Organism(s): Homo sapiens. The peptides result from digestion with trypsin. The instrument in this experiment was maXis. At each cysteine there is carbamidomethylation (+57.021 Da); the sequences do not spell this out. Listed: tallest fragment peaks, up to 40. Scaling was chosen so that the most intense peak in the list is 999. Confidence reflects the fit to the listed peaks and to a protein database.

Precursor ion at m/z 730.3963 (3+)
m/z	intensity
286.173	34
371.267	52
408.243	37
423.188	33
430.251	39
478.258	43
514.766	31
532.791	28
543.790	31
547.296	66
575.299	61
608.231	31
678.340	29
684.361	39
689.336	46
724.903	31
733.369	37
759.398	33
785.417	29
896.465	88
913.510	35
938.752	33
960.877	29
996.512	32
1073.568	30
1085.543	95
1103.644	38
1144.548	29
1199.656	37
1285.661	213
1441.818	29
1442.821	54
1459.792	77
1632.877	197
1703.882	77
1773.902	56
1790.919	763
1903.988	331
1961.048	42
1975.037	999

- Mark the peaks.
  {"286.173": "b3", "514.766": "y8++", "547.296": "y4", "684.361": "y5", "785.417": "y6", "896.465": "y7-NH3", "913.510": "y7", "1085.543": "y9", "1285.661": "y11", "1703.882": "y15", "1773.902": "y16-NH3", "1790.919": "y16", "1903.988": "y17", "1975.037": "y18"}

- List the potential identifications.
  TLAISAYALSLGDKTHPQFR (prob. 99%)

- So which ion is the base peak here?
  That peak, m/z 1975.037, is y18: the last 18 residues (AISAYALSLGDKTHPQFR), charge 1+.

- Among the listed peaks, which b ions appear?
  b3.

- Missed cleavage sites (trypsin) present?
  Yes, 1: after K14.